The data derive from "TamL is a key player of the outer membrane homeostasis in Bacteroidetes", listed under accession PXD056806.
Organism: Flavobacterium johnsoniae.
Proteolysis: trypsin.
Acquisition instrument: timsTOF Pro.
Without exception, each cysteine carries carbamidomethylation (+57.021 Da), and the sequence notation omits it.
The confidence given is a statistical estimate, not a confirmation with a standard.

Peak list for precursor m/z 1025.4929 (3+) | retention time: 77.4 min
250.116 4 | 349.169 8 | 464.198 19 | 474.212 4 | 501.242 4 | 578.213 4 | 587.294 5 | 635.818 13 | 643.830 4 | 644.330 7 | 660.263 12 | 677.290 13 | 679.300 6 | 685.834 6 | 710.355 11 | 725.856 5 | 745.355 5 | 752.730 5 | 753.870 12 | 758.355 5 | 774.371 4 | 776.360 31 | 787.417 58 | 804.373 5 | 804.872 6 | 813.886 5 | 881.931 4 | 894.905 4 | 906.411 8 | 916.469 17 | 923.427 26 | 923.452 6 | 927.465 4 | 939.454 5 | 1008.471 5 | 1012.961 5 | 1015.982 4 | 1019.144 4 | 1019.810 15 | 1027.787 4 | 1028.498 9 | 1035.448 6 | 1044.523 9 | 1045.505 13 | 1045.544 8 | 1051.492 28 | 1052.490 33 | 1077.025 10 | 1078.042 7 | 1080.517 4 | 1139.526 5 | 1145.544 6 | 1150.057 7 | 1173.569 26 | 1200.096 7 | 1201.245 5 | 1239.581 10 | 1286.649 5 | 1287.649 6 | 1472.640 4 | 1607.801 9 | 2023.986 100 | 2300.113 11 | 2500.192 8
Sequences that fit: {"NYQGDVVFQPGYTVGYLEQEPILDDSK": "99%"}
Mods: none | Formula: C139H204N32O47 | Precursor error: +0.4 ppm | Backbone bonds with an ion: 13 of 26 | Source protein: Energy-dependent translational throttle protein EttA (ettA, A0A1M5SNN9) | Taxon: Flavobacterium johnsoniae | Order not fixed by the main ion series: N1-D5, P10-V14, G15-Y16, P21-L23, D25-K27
Annotated peaks: 2023.986: y18; 787.417: y7; 1052.490: b9 isotope; 776.360: b7; 1051.492: b9; 923.427: b8; 1173.569: y10; 464.198: y4; 916.469: y8; 1019.810: p-NH3 3+; 677.290: b6; 660.263: b6-NH3; 753.870: y13 2+; 1044.523: y9; 906.411: b8-NH3; 349.169: y3; 1150.057: y20 2+; 1287.649: y11 isotope; 758.355: b7-H2O; 745.355: y13-NH3 2+; 587.294: y10 2+; 1286.649: y11; 578.213: b5; 643.830: y11 2+; 250.116: a2